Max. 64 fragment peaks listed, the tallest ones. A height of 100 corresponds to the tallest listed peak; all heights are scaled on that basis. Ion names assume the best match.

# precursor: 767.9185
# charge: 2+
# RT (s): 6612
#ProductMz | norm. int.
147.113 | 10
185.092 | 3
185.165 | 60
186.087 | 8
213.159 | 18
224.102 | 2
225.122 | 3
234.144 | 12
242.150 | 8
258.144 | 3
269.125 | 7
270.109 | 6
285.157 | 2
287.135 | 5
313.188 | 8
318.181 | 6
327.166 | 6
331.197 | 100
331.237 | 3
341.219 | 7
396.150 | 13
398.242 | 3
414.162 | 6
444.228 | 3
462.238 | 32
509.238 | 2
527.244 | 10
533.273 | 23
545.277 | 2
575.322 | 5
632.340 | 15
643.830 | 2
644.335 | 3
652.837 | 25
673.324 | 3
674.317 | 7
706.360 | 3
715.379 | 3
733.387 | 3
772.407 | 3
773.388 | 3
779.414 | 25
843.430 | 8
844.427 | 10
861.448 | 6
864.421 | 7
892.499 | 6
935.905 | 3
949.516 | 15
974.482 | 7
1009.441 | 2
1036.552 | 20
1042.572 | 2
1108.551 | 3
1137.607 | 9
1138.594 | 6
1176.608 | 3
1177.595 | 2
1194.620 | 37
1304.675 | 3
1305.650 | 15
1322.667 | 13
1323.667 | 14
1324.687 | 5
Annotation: y_1 = 147.113, y_2 = 234.144, y_3 = 331.197, y_4 = 462.238, y_5 = 533.273, y_6 = 632.340, y_7 = 779.414, y_8 = 892.499, y_9 = 949.516, y_10 = 1036.552, y_11 = 1137.607, y_12 = 1194.620, y_13 = 1322.667, b_2 = 213.159, b_3 = 341.219, b_4 = 398.242, y_3-H2O = 313.188, y_4-H2O = 444.228, y_12-H2O = 1176.608, y_12-NH3 = 1177.595, y_13-H2O = 1304.675, y_13-NH3 = 1305.650, y_13-H2O 2+ = 652.837, a_2 = 185.165, internal-PS = 185.092, internal-QG = 186.087, internal-IQ = 242.150, internal-SGL = 258.144, internal-QGT-H2O = 269.125, internal-QGT = 287.135, internal-GLF = 318.181, y_13 isotope = 1323.667
Possible identities:
1. VIQGTSGLFVAMPSK	firm, 99%
Calculated mass: 1533.8225 Da
Mass error: -0.0 ppm
Backbone bonds with an ion: 13 of 14
Protein's organism: Bdellovibrio bacteriovorus
Stretches of unproven order: V1-I2

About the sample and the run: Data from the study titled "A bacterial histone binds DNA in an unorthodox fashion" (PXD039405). enzyme=trypsin. The method of fragmentation was HCD.